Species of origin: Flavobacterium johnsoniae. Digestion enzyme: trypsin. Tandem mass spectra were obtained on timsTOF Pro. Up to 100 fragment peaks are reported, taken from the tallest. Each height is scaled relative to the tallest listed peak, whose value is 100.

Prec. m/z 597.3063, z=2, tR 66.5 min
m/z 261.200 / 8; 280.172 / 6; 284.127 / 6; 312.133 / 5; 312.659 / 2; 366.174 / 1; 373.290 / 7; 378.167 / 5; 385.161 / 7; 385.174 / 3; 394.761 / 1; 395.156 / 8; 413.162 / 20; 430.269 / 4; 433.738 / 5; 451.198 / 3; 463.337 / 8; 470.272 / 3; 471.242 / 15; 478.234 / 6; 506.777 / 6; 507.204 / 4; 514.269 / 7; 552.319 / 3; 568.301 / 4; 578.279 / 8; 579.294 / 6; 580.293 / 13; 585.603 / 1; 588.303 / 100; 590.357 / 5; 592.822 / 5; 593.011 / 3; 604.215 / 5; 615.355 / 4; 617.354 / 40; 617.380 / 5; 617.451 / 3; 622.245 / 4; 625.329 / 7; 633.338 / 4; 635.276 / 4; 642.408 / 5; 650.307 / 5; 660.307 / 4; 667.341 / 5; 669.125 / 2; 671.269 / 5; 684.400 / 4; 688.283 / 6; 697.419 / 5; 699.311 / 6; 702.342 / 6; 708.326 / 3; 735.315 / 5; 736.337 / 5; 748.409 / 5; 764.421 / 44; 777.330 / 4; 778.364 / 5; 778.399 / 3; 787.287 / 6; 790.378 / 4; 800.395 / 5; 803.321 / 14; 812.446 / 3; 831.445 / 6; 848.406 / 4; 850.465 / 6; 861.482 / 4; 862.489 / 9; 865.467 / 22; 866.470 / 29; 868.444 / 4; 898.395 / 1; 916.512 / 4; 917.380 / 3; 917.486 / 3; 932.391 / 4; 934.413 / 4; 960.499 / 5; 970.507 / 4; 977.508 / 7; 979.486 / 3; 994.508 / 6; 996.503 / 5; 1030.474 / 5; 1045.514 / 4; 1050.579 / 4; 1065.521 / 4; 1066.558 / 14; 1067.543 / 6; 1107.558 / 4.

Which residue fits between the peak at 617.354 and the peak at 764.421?
Delta = 147.067; match: phenylalanine (F) (residue mass 147.068).

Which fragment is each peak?
617.35 [y5] | 764.42 [y6] | 865.47 [y7] | 994.51 [y8] | 934.41 [b8] | 413.16 [b4-NH3] | 688.28 [b6-H2O] | 803.32 [b7-H2O] | 917.38 [b8-NH3] | 1030.47 [b9-NH3] | 588.30 [precursor-H2O(2+)] | 378.17 [int. ETF] | 471.24 [int. EDLL]

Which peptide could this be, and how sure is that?
QAETFEDLLK
P(correct): 99%

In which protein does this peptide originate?
Diaminopimelate decarboxylase (lysA, A0A1M5PYZ0), residues 385 to 394.

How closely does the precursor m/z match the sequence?
Error +0.4 ppm vs. calculated m/z 597.3061.

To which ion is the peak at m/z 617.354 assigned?
The annotation at m/z 617.354 is y5, which stands for the last 5 residues (EDLLK), charge 1+.

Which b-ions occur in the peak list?
b8.